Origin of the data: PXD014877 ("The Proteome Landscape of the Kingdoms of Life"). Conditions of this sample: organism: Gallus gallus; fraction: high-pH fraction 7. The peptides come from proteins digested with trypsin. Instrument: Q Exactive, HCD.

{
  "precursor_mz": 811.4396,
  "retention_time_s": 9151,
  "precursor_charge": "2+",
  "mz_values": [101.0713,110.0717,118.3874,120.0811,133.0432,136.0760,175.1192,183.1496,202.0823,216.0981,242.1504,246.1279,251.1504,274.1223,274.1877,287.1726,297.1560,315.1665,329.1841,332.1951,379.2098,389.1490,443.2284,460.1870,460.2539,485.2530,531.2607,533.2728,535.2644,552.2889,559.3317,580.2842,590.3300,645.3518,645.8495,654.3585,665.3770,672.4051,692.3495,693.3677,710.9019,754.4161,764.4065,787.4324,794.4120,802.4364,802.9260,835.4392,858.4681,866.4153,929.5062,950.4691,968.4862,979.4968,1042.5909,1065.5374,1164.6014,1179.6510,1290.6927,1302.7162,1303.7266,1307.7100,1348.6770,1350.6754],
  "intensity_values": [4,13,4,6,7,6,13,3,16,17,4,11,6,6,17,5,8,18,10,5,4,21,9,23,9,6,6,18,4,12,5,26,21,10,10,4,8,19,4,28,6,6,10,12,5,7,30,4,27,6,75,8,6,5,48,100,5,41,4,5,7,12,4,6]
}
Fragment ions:
  175.1192 y1+
  274.1877 y2+
  460.2539 y4+
  672.4051 y6+
  787.4324 y7+
  858.4681 y8+
  929.5062 y9+
  1042.5909 y10+
  1179.6510 y11+
  590.3300 y11++
  1307.7100 y12+
  654.3585 y12++
  710.9019 y13++
  754.4161 y14++
  202.0823 b2+
  315.1665 b3+
  443.2284 b4+
  580.2842 b5+
  693.3677 b6+
  764.4065 b7+
  835.4392 b8+
  950.4691 b9+
  1348.6770 b13+
  1290.6927 y12-NH3+
  645.3518 y12-H2O++
  645.8495 y12-NH3++
  297.1560 b3-H2O+
  287.1726 a3+
  552.2889 a5+
  665.3770 a6+
  802.4364 precursor-H2O++
  802.9260 precursor-NH3++
  242.1504 internal LQ
  251.1504 internal HL
  329.1841 internal SLQ
  379.2098 internal LQH
  101.0713 imm(Q)
  110.0717 imm(H)
Rank 1: NSLQHLAADIVGEVR
Confidence: very strong
Molecular formula: C69H116N22O23
Theoretical neutral mass: 1620.8584 Da
Backbone bonds with an ion: 12 of 14
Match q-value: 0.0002
Residues the ladder does not order: I10-V11, G12-E13
Probably mixed in: C[Carbamidomethyl]LDAVPPSAIDYFR (2+, m/z 812.40): b2+ 274.1223, b3+ 389.1490, b4+ 460.1870, y3+ 485.2530, y8+ 968.4862, y9+ 1065.5374, y10+ 1164.6014, y12+ 1350.6754